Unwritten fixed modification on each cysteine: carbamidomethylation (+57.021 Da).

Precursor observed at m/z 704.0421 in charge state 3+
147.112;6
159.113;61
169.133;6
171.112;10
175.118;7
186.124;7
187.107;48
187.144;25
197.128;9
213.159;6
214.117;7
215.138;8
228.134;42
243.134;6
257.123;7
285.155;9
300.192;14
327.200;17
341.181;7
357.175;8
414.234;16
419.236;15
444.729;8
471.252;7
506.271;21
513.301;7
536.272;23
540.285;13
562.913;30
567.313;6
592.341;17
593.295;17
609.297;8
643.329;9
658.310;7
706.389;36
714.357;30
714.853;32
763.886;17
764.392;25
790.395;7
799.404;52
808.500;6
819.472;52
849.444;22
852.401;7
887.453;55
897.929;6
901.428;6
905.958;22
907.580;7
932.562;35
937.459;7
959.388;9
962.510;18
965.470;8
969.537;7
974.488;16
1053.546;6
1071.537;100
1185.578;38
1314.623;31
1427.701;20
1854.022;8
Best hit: SVLNVAVLENPSPFHSPFR, probability 99%
Modifications: none; Formula: C97H148N26O27; Calculated mass: 2109.1007 Da; Precursor error: +1.8 ppm; Explained intensity: 69%; Taxon: Homo sapiens; Measured neutral mass: 2109.104 Da; Stretches of unproven order: S1-V2, P17-F18
Matched peaks: 159.113: a2 | 171.112: internal VA | 175.118: y1 | 186.124: internal NV-28 | 187.107: b2 | 213.159: internal VL | 214.117: internal NV | 215.138: internal LE-28 | 228.134: internal LN | 243.134: internal LE | 285.155: internal NVA | 300.192: b3 | 327.200: internal VLN | 357.175: internal LEN | 414.234: b4 | 419.236: y3 | 506.271: y4 | 513.301: b5 | 536.272: y9^2 | 567.313: b6-17 | 593.295: y10^2 | 643.329: y5 | 714.357: y12^2 | 714.853: y12^2+i | 763.886: y13^2 | 764.392: y13^2+i | 790.395: y6 | 799.404: y14^2 | 887.453: y7 | 905.958: y16^2 | 962.510: y17^2 | 974.488: y8 | 1071.537: y9 | 1185.578: y10 | 1314.623: y11 | 1427.701: y12

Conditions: Taxon: Homo sapiens. The data were collected using HCD fragmentation.